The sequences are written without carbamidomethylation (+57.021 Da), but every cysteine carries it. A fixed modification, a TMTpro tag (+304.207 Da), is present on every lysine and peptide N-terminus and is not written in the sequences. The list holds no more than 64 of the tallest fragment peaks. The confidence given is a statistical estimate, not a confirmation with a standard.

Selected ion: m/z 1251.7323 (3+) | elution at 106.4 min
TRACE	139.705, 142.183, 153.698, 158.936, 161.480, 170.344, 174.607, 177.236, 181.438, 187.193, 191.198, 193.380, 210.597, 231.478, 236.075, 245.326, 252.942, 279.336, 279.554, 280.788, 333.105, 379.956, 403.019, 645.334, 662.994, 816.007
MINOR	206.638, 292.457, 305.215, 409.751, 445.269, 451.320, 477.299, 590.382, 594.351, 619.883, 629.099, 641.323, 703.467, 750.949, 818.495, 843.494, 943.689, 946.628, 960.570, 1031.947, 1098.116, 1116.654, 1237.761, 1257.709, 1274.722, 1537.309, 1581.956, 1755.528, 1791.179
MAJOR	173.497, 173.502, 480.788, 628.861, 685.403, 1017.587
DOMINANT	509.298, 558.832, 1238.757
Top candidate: TALLDAAGVASLLTTAEAVVTEIPKEEK (highly likely)
Chemical formula: C149[13C]21H289N33[15N]6O53 | Calculated mass: 3752.1645 Da | Precursor mass error: +2.8 ppm | Bonds covered: 10 of 27 | From protein: 60 kDa heat shock protein, mitochondrial (Hspd1, P63039) | Neutral mass: 3752.175 Da | Order not fixed by the main ion series: T1-A2, A10-S11, L12-I23, P24-E27
Annotated peaks: [(305.215, "cleaved tag"), (451.320, "y1"), (477.299, "b2"), (590.382, "b3"), (619.883, "y5++"), (703.467, "b4"), (818.495, "b5"), (960.570, "b7"), (1017.587, "b8"), (1116.654, "b9"), (1238.757, "y5"), (1274.722, "b11")]

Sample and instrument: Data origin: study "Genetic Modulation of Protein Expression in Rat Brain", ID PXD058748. This sample is of Rattus norvegicus origin. The sample: material: whole brain. Proteins were subjected to digestion with trypsin. The mass spectrometer used was Orbitrap Fusion, with HCD as the fragmentation method.